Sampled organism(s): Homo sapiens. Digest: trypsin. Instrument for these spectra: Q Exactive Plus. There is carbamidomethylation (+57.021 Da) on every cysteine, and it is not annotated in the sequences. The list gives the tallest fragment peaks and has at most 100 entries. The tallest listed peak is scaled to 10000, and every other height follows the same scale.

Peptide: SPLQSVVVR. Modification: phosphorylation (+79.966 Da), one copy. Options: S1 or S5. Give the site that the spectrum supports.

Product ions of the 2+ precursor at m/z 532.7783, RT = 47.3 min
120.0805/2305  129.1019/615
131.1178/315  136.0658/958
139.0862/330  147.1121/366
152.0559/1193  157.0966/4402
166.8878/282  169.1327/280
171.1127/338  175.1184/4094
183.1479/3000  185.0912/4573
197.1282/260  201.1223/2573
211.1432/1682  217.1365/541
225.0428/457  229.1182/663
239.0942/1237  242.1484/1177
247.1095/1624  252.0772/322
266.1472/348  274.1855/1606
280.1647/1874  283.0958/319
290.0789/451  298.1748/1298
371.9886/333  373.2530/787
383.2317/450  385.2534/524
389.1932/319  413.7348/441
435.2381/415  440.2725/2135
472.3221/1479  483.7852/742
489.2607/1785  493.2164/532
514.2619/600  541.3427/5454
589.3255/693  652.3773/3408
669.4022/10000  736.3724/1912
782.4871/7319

The site turns out to be S5: SPLQS[Phospho]VVVR. The evidence from b2 at 185.0912, b3 at 298.1748 and y8^2 at 489.2607 fits S5 and not S1.

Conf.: very high
Peak identities: 175.1184 y1, 274.1855 y2, 373.2530 y3, 472.3221 y4, 489.2607 y8^2, 185.0912 b2, 298.1748 b3, 541.3427 y5-H3PO4, 669.4022 y6-H3PO4, 782.4871 y7-H3PO4, 440.2725 y8-H3PO4^2, 280.1647 b3-H2O, 157.0966 a2, 483.7852 precursor-H3PO4^2, 183.1479 internal-PL-CO, 211.1432 internal-PL, 242.1484 internal-LQ